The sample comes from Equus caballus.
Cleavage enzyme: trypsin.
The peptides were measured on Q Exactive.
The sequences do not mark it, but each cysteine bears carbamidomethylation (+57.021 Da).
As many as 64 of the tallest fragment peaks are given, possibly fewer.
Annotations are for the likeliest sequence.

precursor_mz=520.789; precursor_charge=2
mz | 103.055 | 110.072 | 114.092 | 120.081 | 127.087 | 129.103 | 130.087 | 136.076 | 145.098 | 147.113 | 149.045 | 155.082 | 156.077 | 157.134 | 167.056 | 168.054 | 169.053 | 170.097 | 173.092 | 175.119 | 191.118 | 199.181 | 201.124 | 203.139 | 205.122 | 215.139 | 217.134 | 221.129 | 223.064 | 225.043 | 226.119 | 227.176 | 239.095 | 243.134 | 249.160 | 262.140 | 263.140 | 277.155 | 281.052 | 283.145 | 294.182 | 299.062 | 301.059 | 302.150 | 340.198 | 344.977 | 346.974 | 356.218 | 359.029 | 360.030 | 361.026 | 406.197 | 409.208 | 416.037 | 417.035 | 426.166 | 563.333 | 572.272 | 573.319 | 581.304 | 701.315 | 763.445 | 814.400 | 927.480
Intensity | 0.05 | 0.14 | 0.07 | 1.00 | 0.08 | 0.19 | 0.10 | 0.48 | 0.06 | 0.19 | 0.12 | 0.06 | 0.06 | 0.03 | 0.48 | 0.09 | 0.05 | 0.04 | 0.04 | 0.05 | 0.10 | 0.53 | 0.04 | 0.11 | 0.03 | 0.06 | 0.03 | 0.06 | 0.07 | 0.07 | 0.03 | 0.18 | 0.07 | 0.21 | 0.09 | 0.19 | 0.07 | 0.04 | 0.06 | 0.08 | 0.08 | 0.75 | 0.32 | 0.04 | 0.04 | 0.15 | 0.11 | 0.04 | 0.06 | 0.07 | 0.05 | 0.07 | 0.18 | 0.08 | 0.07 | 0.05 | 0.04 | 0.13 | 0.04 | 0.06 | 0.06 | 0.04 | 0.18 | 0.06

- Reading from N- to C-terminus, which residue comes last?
  Lysine (K)

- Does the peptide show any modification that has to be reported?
  None to report.

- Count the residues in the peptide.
  Peptide length = 8 residues.

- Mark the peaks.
  147.11: y(1) +K | 262.14: y(2) +D | 409.21: y(3) +F | 572.27: y(4) +Y | 701.32: y(5) +E | 814.40: y(6) +L | 927.48: y(7) +L | 227.18: b(2) +IL | 129.10: y(1)-H2O | 130.09: y(1)-NH3 | 199.18: a(2) | 356.22: internal LLE | 406.20: internal LEY | 426.17: internal YFD | 120.08: imm F | 136.08: imm Y

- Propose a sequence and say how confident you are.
  ILLEYFDK [99%]